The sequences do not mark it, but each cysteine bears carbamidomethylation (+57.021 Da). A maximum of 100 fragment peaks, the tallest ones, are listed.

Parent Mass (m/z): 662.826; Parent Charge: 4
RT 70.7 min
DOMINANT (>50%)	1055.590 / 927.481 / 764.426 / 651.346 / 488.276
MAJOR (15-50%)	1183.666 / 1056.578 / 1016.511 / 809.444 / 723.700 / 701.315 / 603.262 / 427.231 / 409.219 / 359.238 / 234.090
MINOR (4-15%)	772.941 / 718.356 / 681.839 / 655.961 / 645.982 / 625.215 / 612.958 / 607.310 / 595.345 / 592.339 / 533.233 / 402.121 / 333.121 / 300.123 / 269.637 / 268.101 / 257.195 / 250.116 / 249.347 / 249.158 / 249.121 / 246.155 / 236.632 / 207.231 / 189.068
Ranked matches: {"CTAFHDNEETFLKKYLYEIAR": 0.99}
Mods: only the fixed ones | Elemental formula: C120H178N30O36S | Theoretical neutral mass: 2647.2741 Da | Precursor neutral mass: 2647.275 Da
What each peak is:
  246.155 y2
  359.238 y3
  488.276 y4
  651.346 y5
  764.426 y6
  927.481 y7
  1055.590 y8
  1183.666 y9
  592.339 y9^2
  772.941 y12^2
  1016.511 y16^2
  723.700 y17^3
  333.121 b3
  300.123 b5-18^2
  234.090 a2
  249.121 TF internal
  257.195 KK internal

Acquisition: Material from Homo sapiens was analysed. The method of fragmentation was HCD.